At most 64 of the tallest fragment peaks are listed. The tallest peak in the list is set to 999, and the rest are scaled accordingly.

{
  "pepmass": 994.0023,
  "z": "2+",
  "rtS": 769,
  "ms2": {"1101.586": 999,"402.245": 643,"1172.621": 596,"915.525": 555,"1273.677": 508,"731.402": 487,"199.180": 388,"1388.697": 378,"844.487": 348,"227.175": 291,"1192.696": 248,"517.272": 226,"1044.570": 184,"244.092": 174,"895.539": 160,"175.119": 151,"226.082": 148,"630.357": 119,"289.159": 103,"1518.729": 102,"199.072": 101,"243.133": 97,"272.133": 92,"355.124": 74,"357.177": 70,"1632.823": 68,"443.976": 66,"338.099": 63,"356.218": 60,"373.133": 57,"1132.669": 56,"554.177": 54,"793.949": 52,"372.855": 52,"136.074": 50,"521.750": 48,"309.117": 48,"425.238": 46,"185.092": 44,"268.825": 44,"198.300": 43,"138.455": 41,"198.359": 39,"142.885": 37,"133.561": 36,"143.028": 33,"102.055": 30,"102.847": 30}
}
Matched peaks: immonium E at 102.055 | y1 at 175.119 | a2 at 199.180 | internal EN-H2O at 226.082 | b2 at 227.175 | internal LE at 243.133 | internal EN at 244.092 | y2-NH3 at 272.133 | y2 at 289.159 | internal ENE-H2O at 355.124 | b3 at 356.218 | internal LEN at 357.177 | internal ENE at 373.133 | y3 at 402.245 | y4 at 517.272 | y5 at 630.357 | y6 at 731.402 | y7 at 844.487 | y8 at 915.525 | y9 at 1044.570 | y10 at 1101.586 | y11 at 1172.621 | y12 at 1273.677 | y13 at 1388.697
Best candidate: LLENEDTAGEALTLDINR, confident, 99%
Explained intensity: 81%
Backbone bonds with an ion: 15 of 17

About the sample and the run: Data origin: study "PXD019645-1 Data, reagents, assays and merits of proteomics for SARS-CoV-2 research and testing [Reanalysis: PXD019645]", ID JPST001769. Enzyme used for proteolysis: trypsin. Spectrometer: Orbitrap Fusion Lumos.